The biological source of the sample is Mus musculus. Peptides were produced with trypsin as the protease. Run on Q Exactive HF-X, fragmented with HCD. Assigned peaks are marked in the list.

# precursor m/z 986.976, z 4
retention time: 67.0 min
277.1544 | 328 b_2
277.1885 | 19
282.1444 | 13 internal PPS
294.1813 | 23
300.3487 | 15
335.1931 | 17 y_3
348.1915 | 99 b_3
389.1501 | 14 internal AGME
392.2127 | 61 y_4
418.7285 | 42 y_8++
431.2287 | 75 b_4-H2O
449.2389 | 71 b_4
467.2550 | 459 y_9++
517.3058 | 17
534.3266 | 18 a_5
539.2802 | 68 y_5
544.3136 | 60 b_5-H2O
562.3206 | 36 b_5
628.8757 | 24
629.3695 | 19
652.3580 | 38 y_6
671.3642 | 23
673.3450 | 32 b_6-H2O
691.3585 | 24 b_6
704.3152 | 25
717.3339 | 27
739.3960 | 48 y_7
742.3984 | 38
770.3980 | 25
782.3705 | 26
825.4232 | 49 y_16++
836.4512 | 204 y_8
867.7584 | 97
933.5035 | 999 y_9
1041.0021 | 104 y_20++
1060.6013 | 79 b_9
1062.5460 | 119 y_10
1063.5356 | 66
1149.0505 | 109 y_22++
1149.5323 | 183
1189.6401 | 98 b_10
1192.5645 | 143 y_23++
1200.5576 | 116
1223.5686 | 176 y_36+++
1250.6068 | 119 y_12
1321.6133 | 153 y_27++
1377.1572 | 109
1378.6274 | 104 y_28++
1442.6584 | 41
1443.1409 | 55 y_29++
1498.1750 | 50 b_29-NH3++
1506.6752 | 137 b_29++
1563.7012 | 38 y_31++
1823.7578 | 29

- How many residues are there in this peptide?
  The peptide is 38 residues long.

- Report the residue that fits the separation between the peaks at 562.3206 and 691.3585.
  The spacing of 129.0379 matches glutamate (E), whose residue mass is 129.0426.

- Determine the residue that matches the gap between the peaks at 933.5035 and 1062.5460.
  Gap 129.0425: glutamate (E), residue mass 129.0426.

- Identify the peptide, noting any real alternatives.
    YLATIEKQLENGGGSSSESQTDRATAGMEPPSLFGSTK (99%)

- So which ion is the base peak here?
  You are looking at y_9 at m/z 933.5035, which corresponds to the last 9 residues (PPSLFGSTK), charge 1+.

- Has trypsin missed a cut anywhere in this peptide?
  2 found, after K7 and R23.